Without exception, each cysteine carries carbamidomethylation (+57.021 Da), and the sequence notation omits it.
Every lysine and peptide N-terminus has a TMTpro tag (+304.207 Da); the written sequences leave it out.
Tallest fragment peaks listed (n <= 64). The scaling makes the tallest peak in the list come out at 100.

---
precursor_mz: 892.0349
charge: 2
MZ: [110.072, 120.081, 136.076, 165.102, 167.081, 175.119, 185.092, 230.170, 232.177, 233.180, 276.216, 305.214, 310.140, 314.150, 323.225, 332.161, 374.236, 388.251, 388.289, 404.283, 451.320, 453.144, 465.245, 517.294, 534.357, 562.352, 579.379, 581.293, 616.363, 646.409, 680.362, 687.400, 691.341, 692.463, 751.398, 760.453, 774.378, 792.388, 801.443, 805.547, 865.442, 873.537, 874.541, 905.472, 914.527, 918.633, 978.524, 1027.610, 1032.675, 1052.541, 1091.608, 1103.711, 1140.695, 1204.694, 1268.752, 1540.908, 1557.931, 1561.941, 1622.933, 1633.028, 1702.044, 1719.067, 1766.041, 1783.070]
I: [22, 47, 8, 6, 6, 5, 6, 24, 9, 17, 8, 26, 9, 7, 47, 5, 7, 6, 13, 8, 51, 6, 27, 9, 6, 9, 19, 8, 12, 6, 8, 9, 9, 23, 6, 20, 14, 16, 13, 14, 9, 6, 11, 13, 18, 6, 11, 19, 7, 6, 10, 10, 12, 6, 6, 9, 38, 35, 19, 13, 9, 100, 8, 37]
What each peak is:
451.320 y1 +K
579.379 y2 +Q
692.463 y3 +L
805.547 y4 +L
918.633 y5 +L
1032.675 y6 +N
1103.711 y7 +A
581.293 b2 +M[Oxidation]E
680.362 b3 +V
751.398 b4 +A
865.442 b5 +N
978.524 b6 +L
1091.608 b7 +L
1204.694 b8 +L
562.352 y2-NH3
517.294 b2-CH4SO
616.363 b3-CH4SO
687.400 b4-CH4SO
801.443 b5-CH4SO
914.527 b6-CH4SO
1027.610 b7-CH4SO
1140.695 b8-CH4SO
1268.752 b9-CH4SO
1783.070 precursor
305.214 cleaved tag
Ranking:
- M[Oxidation]EVANLLLQK, confident
Mods: oxidation on M1 | Formula: C67[13C]14H141N15[15N]4O22S | Precursor mass error: -1.0 ppm | Matched intensity: 36% | Cleavages seen: 8 of 9 | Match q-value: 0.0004 | Observed mass: 1782.055 Da

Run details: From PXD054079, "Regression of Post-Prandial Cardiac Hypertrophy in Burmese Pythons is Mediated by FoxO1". Origin (species): Python bivittatus. Conditions of this sample: material: heart ventricle tissue; mixed: pooled feeding timepoints (TMT multiplex). The digestion used trypsin. MS/MS acquired on Q Exactive HF-X. Processing: isotope clusters collapsed and converted to charge 1; other peaks left as measured.